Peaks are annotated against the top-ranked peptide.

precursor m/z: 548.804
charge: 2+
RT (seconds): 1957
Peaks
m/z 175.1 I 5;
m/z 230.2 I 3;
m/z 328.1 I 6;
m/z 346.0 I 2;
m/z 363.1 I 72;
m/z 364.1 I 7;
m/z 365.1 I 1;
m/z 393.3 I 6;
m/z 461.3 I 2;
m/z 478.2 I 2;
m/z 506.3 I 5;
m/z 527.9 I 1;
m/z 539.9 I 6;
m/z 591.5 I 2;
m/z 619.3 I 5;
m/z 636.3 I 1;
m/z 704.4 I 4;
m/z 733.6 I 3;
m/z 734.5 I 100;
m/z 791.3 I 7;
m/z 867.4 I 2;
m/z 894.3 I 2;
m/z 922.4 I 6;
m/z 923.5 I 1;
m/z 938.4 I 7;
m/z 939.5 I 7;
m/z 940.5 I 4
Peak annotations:
- y1, 175.1
- y3, 363.1
- y3+i, 364.1
- b1, 393.3
- b2, 506.3
- precursor-H2O^2, 539.9
- b3, 619.3
- y6, 704.4
- b4, 734.5
- b5, 791.3
- b6, 922.4
- b6+i, 923.5
Sequence: [TMT6plex]-YLLDGMR, very strong
PTMs: a TMT 6/10/11-plex tag on the N-terminus; Molecular formula: C46[13C]4H82N11[15N]O13S; Matched intensity: 84%; Backbone bonds with an ion: 6 of 6; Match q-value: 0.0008; Measured neutral mass: 1095.593 Da; Residues the ladder does not order: none

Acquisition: Sampled organism(s): Homo sapiens. Proteins were cut into peptides with trypsin. Fragmentation by CID; spectra measured on LTQ Orbitrap. MS2 resolution: low (0.5 m/z tolerance).